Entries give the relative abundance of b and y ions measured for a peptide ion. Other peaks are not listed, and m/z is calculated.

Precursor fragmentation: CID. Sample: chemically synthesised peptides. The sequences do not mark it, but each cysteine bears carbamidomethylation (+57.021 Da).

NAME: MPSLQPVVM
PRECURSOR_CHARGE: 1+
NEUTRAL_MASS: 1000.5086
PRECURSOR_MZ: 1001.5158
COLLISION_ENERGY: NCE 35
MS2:
316.13=1 b3
429.22=3 b4
445.25=24 y4
557.28=74 b5
573.31=7 y5
654.33=3 b6
686.39=2 y6
753.40=30 b7
852.46=100 b8
870.48=4 y8
//

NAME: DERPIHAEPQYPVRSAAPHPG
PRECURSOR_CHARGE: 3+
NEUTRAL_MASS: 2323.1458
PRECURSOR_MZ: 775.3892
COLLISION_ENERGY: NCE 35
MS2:
401.18=2 b3
407.20=2 y4
410.21=1 b7^2
474.73=3 b8^2
587.29=4 b10^2
611.31=2 b5
640.33=11 y12^2
668.82=4 b11^2
688.86=18 y13^2
717.34=2 b12^2
748.37=1 b6
753.38=1 y14^2
766.88=2 b13^2
788.90=2 y15^2
819.41=2 b7
857.43=1 y16^2
888.44=1 b15^2
923.96=3 b16^2
948.45=16 b8
959.48=24 b17^2
962.49=7 y18^2
988.53=5 y10
1008.01=11 b18^2
1076.54=100 b19^2
//

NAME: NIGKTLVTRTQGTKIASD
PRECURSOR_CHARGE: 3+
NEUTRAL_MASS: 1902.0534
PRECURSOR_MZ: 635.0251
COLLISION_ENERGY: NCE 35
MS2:
221.08=2 y2
228.13=3 b2
285.16=2 b3
292.11=1 y3
413.25=2 b4
492.30=2 b9^2
514.30=3 b5
533.29=4 y5
538.79=5 y10^2
542.83=2 b10^2
589.31=8 y11^2
606.86=3 b11^2
627.38=4 b6
638.85=2 y12^2
685.89=6 b13^2
691.36=3 y7
695.39=19 y13^2
726.45=2 b7
745.91=65 y14^2
749.94=10 b14^2
806.48=10 b15^2
809.96=11 y15^2
819.42=3 y8
827.50=1 b8
838.47=100 y16^2
842.00=7 b16^2
885.52=3 b17^2
920.47=2 y9
//

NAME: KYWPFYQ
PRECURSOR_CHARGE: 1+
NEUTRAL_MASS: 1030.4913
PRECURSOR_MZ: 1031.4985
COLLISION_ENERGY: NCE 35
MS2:
310.14=7 y2
457.21=2 y3
478.24=10 b3
554.26=86 y4
575.30=2 b4
722.37=15 b5
740.34=59 y5
885.43=100 b6
903.40=10 y6
//

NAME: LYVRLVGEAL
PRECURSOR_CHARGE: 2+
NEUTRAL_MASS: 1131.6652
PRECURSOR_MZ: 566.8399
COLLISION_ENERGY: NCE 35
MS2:
203.14=20 y2
277.15=9 b2
332.18=3 y3
376.22=3 b3
389.20=27 y4
401.25=2 b7^2
428.77=3 y8^2
465.77=21 b8^2
488.27=8 y5
501.29=100 b9^2
510.30=2 y9^2
532.32=5 b4
601.36=4 y6
645.41=11 b5
744.48=90 b6
757.46=10 y7
801.50=13 b7
856.53=26 y8
930.54=60 b8
1001.58=23 b9
1019.59=2 y9
//

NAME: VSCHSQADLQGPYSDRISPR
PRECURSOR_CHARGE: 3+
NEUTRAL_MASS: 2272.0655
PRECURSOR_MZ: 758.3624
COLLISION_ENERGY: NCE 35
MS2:
272.17=2 y2
314.70=12 y5^2
347.14=1 b3
359.20=1 y3
385.67=4 b7^2
415.73=2 y7^2
443.18=3 b8^2
472.29=5 y4
484.20=6 b4
499.72=4 b9^2
545.79=4 y9^2
563.75=5 b10^2
571.23=5 b5
574.30=13 y10^2
628.39=5 y5
638.33=8 y11^2
694.87=96 y12^2
699.29=9 b6
722.32=7 b13^2
743.42=7 y6
752.38=19 y13^2
770.33=2 b7
787.90=28 y14^2
851.93=23 y15^2
885.35=22 b8
895.45=100 y16^2
963.97=19 y17^2
993.51=1 y8
998.44=3 b9
1001.46=3 b18^2
1043.99=2 y18^2
1087.51=4 y19^2
1126.49=4 b10
1645.69=1 b15
//